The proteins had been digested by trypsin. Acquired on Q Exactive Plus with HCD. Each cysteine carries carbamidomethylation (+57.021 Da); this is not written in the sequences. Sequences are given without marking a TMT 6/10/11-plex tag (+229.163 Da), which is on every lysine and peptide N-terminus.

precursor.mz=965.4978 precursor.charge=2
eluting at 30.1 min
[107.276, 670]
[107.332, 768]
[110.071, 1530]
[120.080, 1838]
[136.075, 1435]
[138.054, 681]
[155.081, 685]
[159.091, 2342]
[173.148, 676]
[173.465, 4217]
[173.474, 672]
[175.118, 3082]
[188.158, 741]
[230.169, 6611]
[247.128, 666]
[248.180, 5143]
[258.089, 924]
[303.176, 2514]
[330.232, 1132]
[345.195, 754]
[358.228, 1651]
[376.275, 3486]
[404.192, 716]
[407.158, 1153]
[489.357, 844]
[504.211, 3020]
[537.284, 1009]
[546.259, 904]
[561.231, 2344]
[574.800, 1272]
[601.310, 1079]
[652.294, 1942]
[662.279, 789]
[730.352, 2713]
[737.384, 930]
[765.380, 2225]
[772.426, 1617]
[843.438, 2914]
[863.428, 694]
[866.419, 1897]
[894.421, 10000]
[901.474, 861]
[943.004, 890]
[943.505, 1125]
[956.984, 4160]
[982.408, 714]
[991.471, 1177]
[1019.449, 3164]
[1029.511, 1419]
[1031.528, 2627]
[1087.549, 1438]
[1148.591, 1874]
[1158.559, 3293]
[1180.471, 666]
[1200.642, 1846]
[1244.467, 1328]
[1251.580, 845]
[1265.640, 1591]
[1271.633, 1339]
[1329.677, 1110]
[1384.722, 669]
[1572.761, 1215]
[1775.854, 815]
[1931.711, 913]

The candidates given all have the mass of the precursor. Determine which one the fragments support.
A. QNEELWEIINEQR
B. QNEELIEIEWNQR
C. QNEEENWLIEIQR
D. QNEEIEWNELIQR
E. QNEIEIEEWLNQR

QNEELWEIINEQR, option A. Matched b and y fragment ions: 17 for A, 10 for B, 8 for C, 12 for D and 8 for E.

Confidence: 99%
Fragment assignments: 175.118 = y1 | 303.176 = y2 | 546.259 = y4 | 772.426 = y6 | 901.474 = y7 | 1087.549 = y8 | 1200.642 = y9 | 1329.677 = y10 | 1572.761 = y12 | 358.228 = b1 | 601.310 = b3 | 730.352 = b4 | 843.438 = b5 | 1029.511 = b6 | 1158.559 = b7 | 1271.633 = b8 | 1384.722 = b9 | 330.232 = a1 | 956.984 = prec-NH3++ | 159.091 = W immonium | 230.169 = cleaved tag